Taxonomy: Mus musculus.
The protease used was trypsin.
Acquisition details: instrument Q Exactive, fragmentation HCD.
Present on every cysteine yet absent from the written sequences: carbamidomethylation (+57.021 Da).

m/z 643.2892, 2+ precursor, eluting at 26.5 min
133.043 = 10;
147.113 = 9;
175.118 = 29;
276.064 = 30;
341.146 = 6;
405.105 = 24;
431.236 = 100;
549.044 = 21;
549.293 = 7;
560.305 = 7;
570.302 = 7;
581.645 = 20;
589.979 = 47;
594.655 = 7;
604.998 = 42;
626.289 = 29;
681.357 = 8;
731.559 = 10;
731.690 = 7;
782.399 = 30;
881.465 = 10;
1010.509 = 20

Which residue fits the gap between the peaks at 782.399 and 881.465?
The difference is 99.066, which corresponds to valine (V), residue mass 99.068.

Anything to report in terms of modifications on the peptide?
Yes. Reportable: a diglycine remnant of ubiquitin on K6.

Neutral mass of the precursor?
The calculation (m/z − 1.00728) × 2 returns 1284.564 Da.

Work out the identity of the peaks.
147.113  y1 +K
681.357  y4 +K[GG]YE
782.399  y5 +T
881.465  y6 +V
1010.509  y7 +E
276.064  b2 +CD
405.105  b3 +E
133.043  a1

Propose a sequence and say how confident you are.
CDEVTK[GG]YEK (98%)

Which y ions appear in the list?
y1, y4, y5, y6 and y7.

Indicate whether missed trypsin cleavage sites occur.
No.

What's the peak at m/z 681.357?
That's y4 at m/z 681.357, in other words the last 4 residues (KYEK), charge 1+.

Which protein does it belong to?
Cyclin-dependent kinase 9 (Cdk9, Q99J95), residues 13 to 21.